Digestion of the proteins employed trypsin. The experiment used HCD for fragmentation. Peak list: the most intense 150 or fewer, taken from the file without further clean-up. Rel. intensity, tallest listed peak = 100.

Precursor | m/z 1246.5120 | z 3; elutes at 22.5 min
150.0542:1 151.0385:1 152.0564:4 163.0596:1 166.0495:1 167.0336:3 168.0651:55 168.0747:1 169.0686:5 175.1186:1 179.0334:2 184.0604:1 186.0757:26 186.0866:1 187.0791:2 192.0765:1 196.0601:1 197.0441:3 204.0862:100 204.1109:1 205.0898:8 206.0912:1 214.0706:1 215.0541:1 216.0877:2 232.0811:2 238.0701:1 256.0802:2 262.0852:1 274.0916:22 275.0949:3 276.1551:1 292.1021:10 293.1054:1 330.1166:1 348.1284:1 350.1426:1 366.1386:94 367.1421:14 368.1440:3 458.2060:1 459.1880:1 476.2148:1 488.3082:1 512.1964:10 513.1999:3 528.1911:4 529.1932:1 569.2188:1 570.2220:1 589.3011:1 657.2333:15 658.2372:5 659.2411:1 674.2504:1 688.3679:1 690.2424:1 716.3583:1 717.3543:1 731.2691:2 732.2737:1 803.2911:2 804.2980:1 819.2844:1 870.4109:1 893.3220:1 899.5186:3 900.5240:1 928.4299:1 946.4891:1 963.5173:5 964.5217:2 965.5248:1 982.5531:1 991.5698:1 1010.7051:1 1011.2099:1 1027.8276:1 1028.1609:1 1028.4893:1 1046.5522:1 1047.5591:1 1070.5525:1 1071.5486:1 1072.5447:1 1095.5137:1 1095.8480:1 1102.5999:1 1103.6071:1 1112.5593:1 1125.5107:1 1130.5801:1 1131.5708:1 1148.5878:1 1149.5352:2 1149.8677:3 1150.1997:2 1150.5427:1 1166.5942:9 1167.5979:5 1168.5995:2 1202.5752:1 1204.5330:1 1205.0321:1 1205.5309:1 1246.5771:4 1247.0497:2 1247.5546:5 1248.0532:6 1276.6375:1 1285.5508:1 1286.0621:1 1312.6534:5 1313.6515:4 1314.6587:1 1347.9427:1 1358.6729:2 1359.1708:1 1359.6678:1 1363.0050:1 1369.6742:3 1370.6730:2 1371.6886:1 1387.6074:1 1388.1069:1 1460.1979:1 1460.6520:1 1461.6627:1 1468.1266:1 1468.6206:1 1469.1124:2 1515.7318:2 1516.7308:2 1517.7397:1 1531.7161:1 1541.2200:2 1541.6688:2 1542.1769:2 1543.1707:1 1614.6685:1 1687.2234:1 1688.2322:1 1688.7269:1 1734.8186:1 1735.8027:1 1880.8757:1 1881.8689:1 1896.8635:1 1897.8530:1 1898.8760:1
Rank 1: unidentified